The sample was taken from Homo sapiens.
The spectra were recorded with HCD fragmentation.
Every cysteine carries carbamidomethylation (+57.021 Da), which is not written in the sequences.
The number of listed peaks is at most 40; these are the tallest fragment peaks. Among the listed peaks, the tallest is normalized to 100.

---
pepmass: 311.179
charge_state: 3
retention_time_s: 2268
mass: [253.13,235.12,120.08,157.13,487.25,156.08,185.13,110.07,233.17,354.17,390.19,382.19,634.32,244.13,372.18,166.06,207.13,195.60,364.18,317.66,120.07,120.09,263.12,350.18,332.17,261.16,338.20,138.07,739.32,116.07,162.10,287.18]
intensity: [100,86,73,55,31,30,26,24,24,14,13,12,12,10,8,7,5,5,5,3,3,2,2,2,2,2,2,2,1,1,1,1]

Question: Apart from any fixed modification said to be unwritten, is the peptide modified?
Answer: No, there is none to report.

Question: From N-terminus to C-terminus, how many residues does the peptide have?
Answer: Residue count: 8.

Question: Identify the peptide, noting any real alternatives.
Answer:
1. LALFPHPH: 0.99

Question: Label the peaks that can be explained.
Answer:
y1: 156.08
y2: 253.13
y3: 390.19
y3 2+: 195.60
y4: 487.25
y4 2+: 244.13
y5: 634.32
y5 2+: 317.66
b2: 185.13
y1-H2O: 138.07
y2-H2O: 235.12
y3-H2O: 372.18
a2: 157.13
int(LF-CO): 233.17
int(LF): 261.16
int(PHP): 332.17
int(FPH): 382.19
imm(H): 110.07
imm(F): 120.08

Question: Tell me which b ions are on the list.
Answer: b2.

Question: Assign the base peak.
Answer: That peak, m/z 253.13, is y2: the last 2 residues (PH), charge 1+.

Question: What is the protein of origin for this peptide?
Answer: FHF complex subunit HOOK-interacting protein 2B (FHIP2B, Q86V87), residues 632 to 639.